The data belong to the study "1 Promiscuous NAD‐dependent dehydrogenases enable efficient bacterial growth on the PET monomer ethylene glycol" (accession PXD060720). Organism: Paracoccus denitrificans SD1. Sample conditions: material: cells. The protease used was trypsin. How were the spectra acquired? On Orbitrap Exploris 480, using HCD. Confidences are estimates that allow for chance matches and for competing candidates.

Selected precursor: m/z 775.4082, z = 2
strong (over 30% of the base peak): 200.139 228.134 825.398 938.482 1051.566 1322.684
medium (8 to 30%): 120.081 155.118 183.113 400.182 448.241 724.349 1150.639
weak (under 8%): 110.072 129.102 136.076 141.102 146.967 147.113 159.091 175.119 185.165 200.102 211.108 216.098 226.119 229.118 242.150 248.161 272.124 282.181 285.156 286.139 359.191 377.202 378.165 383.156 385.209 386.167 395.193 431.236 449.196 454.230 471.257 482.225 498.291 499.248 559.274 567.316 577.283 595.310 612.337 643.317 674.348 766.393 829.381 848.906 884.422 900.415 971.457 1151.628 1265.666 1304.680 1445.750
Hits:
1) NIGDVLITFEAETK (very high)
Mods: none | Elemental formula: C69H112N16O24 | Intensity explained: 79% | Bond coverage: 12 of 13 | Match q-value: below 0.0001 | Species: Paracoccus denitrificans | Precursor neutral mass: 1548.802 Da | Stretches of unproven order: N1-I2
Peak labels: 200.139 = a2, 1322.684 = y12, 228.134 = b2, 1051.566 = y9, 825.398 = y7, 938.482 = y8, 400.182 = b4, 448.241 = y4, 724.349 = y6, 1150.639 = y10, 120.081 = immonium F, 577.283 = y5, 248.161 = y2, 272.124 = internal-GDV, 1265.666 = y11, 385.209 = internal-IGDV, 471.257 = a5, 499.248 = b5, 383.156 = b4-17, 482.225 = b5-17, 286.139 = internal-IGD, 285.156 = b3, 129.102 = y1-18, 377.202 = y3, 595.310 = b6-17, 147.113 = y1, 612.337 = b6, 378.165 = internal-TFE, 359.191 = y3-18, 1304.680 = y12-18, 211.108 = b2-17, 559.274 = y5-18